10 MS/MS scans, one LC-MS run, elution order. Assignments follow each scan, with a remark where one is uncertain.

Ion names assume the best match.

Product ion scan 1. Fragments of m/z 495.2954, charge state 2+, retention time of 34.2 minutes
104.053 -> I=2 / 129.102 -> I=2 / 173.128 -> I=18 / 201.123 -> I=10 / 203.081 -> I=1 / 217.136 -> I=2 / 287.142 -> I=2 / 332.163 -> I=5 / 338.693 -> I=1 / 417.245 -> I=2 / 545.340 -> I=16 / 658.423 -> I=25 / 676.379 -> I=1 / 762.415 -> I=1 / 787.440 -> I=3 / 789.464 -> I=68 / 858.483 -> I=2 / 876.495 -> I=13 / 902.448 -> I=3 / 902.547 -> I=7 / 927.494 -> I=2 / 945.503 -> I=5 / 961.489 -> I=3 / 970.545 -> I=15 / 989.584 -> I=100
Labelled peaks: y3 +REL (417.245); y4 +K (545.340); y5 +I (658.423); y6 +M (789.464); y7 +L (902.547); b2 +SL (201.123); b3 +M (332.163); b7 (858.483); a2 (173.128); p (989.584); imm M (104.053)
Matches: {"SLMIKREL": "firm, 99%"}

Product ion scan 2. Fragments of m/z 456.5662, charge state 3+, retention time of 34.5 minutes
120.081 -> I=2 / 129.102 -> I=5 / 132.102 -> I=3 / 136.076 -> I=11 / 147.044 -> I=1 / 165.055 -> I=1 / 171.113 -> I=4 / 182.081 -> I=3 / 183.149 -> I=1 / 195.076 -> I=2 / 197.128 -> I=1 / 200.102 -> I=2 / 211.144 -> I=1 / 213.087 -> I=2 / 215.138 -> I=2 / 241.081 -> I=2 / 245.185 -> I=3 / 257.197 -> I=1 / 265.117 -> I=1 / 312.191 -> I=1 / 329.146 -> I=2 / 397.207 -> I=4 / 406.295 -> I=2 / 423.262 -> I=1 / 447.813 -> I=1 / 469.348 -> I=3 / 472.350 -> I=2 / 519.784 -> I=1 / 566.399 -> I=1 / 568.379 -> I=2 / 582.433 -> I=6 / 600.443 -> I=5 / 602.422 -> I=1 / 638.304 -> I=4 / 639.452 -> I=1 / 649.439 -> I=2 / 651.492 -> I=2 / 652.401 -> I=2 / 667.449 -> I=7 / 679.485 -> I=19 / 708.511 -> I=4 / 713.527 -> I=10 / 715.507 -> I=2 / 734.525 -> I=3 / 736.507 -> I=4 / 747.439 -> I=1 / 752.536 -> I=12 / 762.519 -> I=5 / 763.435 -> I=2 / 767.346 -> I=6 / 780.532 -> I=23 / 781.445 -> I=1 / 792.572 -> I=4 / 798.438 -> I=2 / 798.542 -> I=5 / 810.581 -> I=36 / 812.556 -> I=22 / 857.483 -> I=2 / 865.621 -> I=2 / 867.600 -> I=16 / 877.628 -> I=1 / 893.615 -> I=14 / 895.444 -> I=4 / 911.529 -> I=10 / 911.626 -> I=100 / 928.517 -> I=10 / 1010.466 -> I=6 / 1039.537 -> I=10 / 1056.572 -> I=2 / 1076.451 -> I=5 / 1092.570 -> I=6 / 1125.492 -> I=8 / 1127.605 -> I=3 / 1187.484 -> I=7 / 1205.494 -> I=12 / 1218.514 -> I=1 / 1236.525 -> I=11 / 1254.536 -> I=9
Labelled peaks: none
Matches: none found

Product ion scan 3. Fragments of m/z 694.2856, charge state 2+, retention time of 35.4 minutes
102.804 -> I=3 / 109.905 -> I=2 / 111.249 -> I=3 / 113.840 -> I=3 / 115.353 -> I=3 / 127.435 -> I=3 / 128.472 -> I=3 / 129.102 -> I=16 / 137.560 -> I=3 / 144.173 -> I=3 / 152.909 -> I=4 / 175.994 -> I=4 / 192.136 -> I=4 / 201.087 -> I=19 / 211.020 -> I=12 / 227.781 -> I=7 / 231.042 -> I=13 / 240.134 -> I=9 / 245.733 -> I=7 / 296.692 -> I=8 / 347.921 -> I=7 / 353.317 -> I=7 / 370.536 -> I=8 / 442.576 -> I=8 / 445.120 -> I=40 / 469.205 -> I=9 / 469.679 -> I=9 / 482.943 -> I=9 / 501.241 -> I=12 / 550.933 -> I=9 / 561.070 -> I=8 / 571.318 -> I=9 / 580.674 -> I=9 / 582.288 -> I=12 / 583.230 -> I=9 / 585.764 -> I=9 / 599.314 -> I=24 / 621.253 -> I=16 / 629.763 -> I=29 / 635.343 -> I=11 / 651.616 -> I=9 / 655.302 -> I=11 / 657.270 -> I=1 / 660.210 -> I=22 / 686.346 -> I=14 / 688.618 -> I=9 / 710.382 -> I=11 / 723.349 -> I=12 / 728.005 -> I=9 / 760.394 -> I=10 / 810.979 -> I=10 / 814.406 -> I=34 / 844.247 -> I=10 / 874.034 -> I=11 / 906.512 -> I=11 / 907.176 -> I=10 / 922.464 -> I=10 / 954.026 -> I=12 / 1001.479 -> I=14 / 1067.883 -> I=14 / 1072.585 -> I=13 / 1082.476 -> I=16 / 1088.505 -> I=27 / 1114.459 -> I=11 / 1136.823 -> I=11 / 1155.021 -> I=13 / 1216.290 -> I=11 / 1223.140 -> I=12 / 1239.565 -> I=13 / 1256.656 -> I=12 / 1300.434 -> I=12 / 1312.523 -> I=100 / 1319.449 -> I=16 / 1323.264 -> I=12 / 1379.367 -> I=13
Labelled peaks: none
Matches: no confident match

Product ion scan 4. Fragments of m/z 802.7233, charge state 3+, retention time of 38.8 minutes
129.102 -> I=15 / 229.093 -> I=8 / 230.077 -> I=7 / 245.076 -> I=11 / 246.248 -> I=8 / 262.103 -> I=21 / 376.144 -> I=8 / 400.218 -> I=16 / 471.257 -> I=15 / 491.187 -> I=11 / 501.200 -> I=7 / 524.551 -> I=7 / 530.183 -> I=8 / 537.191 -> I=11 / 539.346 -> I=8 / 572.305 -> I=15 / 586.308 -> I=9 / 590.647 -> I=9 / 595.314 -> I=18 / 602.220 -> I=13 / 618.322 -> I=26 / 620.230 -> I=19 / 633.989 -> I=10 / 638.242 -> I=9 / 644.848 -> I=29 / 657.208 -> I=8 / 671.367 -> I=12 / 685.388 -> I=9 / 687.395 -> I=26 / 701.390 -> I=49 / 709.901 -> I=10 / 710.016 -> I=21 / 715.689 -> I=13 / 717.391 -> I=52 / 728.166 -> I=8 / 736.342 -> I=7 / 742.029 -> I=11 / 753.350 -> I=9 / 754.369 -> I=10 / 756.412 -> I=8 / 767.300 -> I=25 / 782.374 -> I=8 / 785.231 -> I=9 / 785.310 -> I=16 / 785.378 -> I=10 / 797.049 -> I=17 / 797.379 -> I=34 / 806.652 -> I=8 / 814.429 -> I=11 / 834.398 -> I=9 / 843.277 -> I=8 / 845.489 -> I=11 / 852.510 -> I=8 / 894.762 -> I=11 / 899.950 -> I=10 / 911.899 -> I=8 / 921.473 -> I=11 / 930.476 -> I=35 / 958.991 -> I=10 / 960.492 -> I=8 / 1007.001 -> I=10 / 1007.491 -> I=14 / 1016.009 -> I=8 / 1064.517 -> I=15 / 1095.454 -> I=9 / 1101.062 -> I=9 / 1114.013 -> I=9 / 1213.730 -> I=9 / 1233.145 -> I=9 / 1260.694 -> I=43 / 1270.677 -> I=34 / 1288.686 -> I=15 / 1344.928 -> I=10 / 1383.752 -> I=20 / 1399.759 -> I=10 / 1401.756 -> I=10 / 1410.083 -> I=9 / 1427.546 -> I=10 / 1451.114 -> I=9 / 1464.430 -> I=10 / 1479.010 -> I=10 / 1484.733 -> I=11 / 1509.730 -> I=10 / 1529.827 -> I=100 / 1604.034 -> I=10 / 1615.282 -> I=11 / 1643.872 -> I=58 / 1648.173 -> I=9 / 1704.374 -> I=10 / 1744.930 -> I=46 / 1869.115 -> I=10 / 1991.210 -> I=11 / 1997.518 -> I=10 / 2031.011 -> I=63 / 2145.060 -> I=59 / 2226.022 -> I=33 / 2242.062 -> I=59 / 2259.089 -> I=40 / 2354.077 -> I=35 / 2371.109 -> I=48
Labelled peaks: none
Matches: unidentified

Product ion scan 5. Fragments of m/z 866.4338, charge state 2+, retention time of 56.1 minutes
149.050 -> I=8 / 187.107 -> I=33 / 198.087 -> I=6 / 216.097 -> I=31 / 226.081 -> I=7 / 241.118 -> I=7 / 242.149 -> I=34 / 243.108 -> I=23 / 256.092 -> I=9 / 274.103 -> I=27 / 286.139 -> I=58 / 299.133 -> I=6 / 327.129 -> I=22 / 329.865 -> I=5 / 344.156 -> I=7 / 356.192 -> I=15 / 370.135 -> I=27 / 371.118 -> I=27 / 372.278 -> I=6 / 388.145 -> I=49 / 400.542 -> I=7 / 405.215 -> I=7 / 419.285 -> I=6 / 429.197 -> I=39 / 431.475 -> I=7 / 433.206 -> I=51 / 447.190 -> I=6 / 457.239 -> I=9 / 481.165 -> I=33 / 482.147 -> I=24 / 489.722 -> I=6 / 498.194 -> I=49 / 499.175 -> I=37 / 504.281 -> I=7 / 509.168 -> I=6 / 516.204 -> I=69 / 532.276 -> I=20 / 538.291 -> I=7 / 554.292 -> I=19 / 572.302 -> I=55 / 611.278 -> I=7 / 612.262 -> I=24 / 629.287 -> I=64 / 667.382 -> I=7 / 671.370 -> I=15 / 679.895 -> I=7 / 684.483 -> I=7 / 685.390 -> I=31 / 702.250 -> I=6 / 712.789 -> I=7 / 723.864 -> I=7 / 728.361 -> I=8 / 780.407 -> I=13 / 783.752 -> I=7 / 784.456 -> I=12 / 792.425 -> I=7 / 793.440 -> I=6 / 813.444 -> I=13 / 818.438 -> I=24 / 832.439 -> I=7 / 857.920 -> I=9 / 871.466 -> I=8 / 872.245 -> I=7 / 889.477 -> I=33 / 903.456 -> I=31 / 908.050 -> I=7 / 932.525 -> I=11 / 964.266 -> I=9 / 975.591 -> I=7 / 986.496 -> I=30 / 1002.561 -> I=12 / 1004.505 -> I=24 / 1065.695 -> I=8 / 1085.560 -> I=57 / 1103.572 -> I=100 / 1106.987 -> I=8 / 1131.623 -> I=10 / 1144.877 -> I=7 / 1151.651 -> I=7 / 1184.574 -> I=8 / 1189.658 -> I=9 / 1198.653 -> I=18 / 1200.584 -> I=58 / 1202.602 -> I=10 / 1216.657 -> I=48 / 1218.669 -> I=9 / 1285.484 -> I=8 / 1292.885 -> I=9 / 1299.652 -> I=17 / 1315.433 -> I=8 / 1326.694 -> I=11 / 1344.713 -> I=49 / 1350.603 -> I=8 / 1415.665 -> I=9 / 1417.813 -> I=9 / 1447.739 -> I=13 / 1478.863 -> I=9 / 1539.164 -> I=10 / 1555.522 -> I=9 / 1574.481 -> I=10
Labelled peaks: none
Matches: unknown

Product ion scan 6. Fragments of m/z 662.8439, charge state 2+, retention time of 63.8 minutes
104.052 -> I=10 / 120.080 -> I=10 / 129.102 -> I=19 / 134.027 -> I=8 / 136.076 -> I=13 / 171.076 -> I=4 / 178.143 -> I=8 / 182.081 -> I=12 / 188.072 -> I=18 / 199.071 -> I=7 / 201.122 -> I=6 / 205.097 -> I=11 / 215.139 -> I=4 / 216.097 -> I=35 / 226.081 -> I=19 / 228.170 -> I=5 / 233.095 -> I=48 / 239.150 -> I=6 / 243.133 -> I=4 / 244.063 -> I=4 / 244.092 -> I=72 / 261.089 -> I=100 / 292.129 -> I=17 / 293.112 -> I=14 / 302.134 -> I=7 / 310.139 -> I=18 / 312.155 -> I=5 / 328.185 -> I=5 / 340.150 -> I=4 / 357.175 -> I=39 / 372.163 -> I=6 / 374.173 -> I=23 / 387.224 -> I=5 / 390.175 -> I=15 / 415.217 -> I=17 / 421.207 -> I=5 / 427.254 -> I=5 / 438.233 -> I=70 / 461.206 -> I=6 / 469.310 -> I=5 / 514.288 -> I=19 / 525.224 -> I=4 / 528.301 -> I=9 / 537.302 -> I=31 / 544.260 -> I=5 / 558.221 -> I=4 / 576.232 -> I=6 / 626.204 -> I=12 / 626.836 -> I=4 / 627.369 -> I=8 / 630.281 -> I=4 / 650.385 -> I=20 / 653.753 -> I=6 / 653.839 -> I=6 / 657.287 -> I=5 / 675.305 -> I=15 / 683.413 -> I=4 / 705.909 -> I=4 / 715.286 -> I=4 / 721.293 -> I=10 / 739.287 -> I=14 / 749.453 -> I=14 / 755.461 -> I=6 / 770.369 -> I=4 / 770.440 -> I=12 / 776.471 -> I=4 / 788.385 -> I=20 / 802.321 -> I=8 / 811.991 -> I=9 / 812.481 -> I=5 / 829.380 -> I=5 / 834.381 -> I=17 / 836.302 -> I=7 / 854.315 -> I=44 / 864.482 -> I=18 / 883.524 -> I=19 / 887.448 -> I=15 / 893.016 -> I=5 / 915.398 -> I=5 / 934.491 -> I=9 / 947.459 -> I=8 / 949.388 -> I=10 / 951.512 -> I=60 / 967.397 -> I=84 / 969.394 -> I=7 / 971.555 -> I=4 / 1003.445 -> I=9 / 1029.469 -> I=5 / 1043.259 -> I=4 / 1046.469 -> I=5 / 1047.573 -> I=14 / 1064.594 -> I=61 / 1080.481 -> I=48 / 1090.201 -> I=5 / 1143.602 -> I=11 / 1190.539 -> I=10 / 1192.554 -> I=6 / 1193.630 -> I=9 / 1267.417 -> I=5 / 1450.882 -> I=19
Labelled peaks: none
Matches: none found

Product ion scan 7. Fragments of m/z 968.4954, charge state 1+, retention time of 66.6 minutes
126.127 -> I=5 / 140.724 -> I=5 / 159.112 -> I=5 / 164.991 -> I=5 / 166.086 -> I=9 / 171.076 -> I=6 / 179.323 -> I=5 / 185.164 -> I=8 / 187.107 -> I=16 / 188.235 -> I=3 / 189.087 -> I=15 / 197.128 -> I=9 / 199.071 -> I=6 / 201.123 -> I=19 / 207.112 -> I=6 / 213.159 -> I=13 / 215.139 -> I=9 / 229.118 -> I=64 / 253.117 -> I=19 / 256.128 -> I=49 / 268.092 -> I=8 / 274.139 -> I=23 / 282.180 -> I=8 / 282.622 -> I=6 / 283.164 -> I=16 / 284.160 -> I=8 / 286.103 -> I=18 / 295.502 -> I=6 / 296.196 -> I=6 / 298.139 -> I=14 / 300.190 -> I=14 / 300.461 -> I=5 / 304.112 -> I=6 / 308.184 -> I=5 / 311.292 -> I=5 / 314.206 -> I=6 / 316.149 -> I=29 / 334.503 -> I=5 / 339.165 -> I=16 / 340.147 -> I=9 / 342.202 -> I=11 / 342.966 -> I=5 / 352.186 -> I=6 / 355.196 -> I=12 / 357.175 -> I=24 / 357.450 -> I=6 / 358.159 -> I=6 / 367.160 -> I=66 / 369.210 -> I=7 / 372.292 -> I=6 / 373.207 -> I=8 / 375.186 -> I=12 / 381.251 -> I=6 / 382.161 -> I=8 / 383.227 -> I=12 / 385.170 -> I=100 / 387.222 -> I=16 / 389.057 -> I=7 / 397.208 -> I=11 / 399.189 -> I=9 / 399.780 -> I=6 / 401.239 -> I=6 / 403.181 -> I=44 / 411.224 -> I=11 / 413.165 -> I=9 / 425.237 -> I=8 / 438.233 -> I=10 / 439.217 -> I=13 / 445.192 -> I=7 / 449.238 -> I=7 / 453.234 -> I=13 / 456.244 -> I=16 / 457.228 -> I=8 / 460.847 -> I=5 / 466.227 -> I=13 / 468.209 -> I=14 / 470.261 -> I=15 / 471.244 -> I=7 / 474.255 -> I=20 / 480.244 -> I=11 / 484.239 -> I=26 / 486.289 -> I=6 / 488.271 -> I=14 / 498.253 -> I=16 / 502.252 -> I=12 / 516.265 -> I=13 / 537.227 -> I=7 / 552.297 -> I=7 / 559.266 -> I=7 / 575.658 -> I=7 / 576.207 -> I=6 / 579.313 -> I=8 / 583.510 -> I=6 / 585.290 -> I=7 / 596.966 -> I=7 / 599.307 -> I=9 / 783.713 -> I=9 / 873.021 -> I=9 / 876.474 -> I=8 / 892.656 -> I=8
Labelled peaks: y1 +F (166.086); y2 +S (253.117); y3 +S (340.147); y4 +I (453.234); b2 +LD (229.118); b3 +S (316.149); b4 +S (403.181); b5 +L (516.265); b4-H2O (385.170); b5-H2O (498.253); a2 (201.123); a4 (375.186); a5 (488.271); int SLI-H2O (296.196); int SLI (314.206); int SSLI (401.239)
Matches: {"LDSSLISSF": "fair, 65%", "VESSVLTSF": "speculative, 30%"}

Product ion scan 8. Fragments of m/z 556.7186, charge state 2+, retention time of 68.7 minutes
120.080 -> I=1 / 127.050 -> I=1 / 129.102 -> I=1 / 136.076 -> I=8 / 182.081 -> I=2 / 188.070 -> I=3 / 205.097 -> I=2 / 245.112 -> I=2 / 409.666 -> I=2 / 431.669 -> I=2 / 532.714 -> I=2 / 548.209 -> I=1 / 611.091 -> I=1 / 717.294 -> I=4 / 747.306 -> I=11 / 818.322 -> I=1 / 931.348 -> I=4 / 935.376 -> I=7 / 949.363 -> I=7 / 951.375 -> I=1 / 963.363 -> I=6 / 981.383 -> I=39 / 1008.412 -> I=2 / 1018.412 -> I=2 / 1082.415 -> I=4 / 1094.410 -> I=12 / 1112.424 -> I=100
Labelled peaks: none
Matches: unknown

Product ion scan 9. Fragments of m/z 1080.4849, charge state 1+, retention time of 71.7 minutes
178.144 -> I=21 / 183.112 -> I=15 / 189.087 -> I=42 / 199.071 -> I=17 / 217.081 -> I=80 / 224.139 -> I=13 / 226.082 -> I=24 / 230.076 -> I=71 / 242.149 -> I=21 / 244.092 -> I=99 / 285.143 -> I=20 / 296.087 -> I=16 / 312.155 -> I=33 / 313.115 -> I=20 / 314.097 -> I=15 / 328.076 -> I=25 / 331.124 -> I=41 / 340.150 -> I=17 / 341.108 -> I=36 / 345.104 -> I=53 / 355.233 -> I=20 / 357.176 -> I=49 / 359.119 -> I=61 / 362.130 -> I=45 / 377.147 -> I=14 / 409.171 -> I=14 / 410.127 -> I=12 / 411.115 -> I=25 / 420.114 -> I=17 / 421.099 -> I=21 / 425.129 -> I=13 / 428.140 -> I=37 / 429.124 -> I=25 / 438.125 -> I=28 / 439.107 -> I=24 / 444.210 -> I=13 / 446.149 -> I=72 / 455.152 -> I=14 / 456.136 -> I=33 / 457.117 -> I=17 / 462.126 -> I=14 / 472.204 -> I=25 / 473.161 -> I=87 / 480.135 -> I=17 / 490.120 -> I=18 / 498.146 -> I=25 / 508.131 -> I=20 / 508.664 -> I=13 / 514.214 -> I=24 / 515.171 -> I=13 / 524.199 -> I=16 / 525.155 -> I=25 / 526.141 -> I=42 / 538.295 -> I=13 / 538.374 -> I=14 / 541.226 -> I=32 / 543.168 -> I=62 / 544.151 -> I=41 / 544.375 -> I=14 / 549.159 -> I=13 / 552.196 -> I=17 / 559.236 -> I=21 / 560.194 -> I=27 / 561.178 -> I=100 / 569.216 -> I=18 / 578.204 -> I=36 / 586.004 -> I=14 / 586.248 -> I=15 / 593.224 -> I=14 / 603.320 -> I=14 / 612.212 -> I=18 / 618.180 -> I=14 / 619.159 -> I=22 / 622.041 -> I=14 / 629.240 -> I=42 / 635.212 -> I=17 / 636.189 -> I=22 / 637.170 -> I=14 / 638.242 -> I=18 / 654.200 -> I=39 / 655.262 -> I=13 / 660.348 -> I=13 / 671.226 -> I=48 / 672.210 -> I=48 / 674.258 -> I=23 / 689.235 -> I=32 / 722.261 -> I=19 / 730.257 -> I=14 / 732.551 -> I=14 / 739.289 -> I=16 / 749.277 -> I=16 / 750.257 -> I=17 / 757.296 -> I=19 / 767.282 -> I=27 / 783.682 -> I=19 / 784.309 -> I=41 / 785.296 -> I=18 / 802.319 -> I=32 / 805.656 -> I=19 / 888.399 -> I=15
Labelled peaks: b2 +SE (217.081); b3 +N (331.124); b4 +D (446.149); b5 +D (561.178); b6 +Q (689.235); b7 +L (802.319); b4-H2O (428.140); b4-NH3 (429.124); b5-H2O (543.168); b5-NH3 (544.151); b6-H2O (671.226); b6-NH3 (672.210); b7-H2O (784.309); b7-NH3 (785.296); a2 (189.087); int END-H2O (341.108); int NDD (345.104); int QLL (355.233); int DQL (357.176); int END (359.119); int DDQL (472.204); int NDDQ (473.161)
Matches: {"SENDDQLLF": "good, 90%"}

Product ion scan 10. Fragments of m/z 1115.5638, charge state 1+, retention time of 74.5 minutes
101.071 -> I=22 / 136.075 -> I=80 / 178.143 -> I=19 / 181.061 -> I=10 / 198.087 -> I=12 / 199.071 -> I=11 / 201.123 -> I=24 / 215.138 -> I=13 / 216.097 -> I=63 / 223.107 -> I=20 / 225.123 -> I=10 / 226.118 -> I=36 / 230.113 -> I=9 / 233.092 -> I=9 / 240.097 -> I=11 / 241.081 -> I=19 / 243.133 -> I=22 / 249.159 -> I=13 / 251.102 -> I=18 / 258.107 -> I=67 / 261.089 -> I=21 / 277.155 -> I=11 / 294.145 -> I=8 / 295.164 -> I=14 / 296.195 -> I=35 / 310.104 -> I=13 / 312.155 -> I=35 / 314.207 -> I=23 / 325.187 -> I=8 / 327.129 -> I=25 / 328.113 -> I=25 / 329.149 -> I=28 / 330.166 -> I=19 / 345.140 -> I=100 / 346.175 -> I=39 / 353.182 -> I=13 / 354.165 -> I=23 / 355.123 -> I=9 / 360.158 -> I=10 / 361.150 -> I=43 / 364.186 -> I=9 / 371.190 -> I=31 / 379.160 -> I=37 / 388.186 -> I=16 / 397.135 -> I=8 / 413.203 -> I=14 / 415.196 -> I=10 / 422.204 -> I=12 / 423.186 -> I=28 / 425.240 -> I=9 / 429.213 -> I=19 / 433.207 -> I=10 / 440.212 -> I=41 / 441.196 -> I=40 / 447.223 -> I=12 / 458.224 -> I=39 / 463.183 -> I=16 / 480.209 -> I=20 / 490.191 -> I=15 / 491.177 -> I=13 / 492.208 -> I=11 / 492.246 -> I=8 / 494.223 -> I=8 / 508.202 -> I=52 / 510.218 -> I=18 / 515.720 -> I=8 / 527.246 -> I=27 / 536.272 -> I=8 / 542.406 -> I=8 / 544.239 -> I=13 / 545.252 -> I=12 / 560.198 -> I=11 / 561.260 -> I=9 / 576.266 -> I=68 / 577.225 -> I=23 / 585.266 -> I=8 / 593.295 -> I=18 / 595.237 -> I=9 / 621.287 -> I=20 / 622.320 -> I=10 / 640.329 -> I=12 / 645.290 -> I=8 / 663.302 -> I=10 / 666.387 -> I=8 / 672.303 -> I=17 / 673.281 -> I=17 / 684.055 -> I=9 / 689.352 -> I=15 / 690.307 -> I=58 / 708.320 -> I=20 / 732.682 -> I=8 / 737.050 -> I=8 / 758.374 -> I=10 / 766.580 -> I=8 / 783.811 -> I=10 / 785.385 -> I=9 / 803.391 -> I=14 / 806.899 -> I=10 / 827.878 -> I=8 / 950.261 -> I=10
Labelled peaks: y2 +LY (295.164); b2 +YS (251.102); b3 +Q (379.160); b4 +E (508.202); b5 +L (621.287); b6 +S (708.320); y2-H2O (277.155); b4-H2O (490.191); b4-NH3 (491.177); b6-H2O (690.307); b7-H2O (803.391); a2 (223.107); a4 (480.209); a5 (593.295); imm Q (101.071); imm Y (136.075)
Matches: {"YSQELSLLY": "good, 95%"}

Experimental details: The sample was taken from Homo sapiens. Sample conditions: strain: C8166; material: T cell line cells; treatment: HIV-1 IIIB infection; extract: HLA class I-bound peptides (W6/32 immunoprecipitation). Data were acquired on peptides that had not been treated with a protease. The measurements were made on Orbitrap Fusion Lumos.